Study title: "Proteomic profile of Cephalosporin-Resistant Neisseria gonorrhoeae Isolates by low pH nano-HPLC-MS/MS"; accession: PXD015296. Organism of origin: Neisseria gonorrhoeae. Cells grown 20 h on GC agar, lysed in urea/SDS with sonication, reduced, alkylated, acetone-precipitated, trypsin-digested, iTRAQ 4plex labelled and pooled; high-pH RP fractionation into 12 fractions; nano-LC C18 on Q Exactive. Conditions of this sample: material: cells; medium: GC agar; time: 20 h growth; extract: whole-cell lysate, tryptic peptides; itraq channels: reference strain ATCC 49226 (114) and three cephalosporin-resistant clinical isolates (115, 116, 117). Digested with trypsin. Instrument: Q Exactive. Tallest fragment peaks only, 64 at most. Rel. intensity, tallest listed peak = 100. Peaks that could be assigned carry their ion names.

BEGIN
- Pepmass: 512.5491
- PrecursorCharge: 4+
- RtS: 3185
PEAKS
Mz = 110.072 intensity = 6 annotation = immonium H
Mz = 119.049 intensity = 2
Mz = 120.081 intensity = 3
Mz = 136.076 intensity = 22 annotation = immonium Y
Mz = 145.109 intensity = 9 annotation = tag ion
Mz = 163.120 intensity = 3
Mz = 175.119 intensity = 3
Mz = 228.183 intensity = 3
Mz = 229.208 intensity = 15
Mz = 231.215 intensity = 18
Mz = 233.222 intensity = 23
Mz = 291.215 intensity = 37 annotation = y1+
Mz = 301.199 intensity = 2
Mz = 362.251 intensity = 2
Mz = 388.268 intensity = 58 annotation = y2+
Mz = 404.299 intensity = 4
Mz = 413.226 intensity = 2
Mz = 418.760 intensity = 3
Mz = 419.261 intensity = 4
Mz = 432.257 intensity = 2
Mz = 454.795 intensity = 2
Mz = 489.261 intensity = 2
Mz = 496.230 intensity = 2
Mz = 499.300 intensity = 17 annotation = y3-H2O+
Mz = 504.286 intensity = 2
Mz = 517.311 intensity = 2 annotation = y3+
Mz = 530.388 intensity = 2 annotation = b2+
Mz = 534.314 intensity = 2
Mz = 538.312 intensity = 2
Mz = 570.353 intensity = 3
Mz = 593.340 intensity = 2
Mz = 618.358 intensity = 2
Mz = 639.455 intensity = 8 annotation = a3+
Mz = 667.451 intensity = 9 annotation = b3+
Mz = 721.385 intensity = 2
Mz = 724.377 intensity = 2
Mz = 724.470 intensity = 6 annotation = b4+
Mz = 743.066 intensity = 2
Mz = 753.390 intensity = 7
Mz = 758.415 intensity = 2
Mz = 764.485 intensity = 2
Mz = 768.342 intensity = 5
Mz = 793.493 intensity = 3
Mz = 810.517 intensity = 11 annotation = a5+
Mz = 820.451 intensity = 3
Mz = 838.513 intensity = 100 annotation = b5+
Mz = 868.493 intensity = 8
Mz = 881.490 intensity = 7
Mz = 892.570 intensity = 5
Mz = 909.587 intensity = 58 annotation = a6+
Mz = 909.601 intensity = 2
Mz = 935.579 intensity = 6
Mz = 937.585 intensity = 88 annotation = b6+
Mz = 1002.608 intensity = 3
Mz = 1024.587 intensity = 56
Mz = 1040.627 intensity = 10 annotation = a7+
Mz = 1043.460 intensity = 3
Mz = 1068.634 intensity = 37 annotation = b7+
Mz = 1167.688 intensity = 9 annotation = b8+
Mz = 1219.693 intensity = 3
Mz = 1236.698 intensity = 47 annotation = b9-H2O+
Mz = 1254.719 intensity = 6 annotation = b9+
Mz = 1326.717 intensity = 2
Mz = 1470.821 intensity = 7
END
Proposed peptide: (+144.10)-K(+144.10)LHGNVMVSYIEPK(+144.10) [secure]
PTMs: an iTRAQ 4-plex tag on the N-terminus, an iTRAQ 4-plex tag on K1 and an iTRAQ 4-plex tag on K14 | Calculated mass: 2046.1661 Da | Mass error: +0.6 ppm | Organism: Neisseria gonorrhoeae | Observed mass: 2046.167 Da | Order not fixed by the main ion series: K1-L2, Y10-I11